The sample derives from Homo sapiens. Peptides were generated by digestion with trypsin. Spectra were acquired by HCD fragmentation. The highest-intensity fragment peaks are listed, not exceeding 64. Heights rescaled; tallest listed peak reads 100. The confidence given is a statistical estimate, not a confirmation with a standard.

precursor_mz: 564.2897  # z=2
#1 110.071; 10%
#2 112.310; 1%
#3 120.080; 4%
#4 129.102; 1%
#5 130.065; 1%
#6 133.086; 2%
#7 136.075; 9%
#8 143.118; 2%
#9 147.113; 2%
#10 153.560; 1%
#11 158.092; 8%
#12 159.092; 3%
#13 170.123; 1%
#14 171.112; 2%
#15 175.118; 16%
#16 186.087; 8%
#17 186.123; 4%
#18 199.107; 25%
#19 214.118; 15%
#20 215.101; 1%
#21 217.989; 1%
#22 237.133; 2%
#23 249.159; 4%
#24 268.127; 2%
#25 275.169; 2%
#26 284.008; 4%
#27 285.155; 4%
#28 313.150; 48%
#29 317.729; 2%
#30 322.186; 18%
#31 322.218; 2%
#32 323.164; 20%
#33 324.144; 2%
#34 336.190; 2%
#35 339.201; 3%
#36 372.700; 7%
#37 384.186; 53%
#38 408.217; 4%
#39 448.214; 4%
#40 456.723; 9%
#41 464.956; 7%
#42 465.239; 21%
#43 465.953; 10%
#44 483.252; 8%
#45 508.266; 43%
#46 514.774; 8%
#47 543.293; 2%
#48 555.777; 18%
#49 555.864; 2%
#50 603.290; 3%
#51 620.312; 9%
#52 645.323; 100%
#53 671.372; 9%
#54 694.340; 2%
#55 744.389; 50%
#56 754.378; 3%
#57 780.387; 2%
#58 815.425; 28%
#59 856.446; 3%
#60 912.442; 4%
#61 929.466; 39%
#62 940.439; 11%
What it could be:
* [Acetyl]-GVNAVHWFR - 99%
Modifications: acetylation on the N-terminus
Elemental formula: C53H74N16O12
Error: -2.1 ppm
Share of listed intensity explained: 86%
Bonds covered: 8 of 8
Protein match: Cryptochrome-1 (CRY1, Q16526)
Location: 2-10
Protein's organism: Homo sapiens
Fragment matches: y1 = 175.118; y2 = 322.186; y3 = 508.266; y4 = 645.323; y4(2+) = 323.164; y5 = 744.389; y5(2+) = 372.700; y6 = 815.425; y6(2+) = 408.217; y7 = 929.466; y7(2+) = 465.239; y8(2+) = 514.774; b2 = 199.107; b3 = 313.150; b4 = 384.186; b5 = 483.252; b6 = 620.312; y1-17 = 158.092; y7-17 = 912.442; y7-17(2+) = 456.723; b6-17 = 603.290; a2 = 171.112; a3 = 285.155; parent-17(2+) = 555.777; internal NA = 186.087; internal VN-28 = 186.123; internal VN = 214.118; internal VH = 237.133; internal HW = 324.144; imm. H = 110.071; imm. F = 120.080; imm. W = 159.092